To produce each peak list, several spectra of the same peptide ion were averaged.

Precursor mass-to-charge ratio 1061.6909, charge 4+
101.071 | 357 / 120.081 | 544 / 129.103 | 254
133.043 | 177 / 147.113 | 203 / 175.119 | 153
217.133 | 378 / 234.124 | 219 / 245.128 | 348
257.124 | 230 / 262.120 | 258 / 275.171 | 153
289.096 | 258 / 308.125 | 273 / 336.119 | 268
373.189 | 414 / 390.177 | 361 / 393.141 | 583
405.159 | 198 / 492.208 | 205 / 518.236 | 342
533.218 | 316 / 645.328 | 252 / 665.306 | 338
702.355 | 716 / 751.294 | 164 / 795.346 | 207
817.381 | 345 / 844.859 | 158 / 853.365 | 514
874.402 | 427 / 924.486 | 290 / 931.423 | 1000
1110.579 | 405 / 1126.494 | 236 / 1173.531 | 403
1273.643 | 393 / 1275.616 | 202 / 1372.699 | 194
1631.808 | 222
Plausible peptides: {"NFQQFFGDDSPFC(cam)Q(deam)EGSPFQSSPFC(cam)QGGQGGN(deam)GGGQQQK": "70%", "NFQQFFGDDSPFC(cam)QEGSPFQ(deam)SSPFC(cam)QGGQGGN(deam)GGGQQQK": "15%"}
These differ only in where the modification sits.
Protein: Periplasmic serine endoprotease DegP (degP, P0C0V0)
Fragment annotation under the best match:
imm. Q 101.071
imm. F 120.081
y1-H2O 129.103
imm. C(cam) 133.043
y1 147.113
int. PF-CO 217.133
a2 234.124
int. PF 245.128
int. QQ 257.124
b2 262.120
y2 275.171
int. C(cam)Q 289.096
int. PFQ 373.189
b3 390.177
int. PFC(cam) 405.159
b4 518.236
int. PFC(cam)Q 533.218
y6 645.328
b5 665.306
y7 702.355
b6-NH3 795.346
y8 817.381
y17-NH3²⁺ 844.859
y17²⁺ 853.365
y9 874.402
y10 931.423
y22²⁺ 1126.494
y13 1173.531

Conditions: The sample was sourced from Escherichia coli. Which fragmentation method? HCD.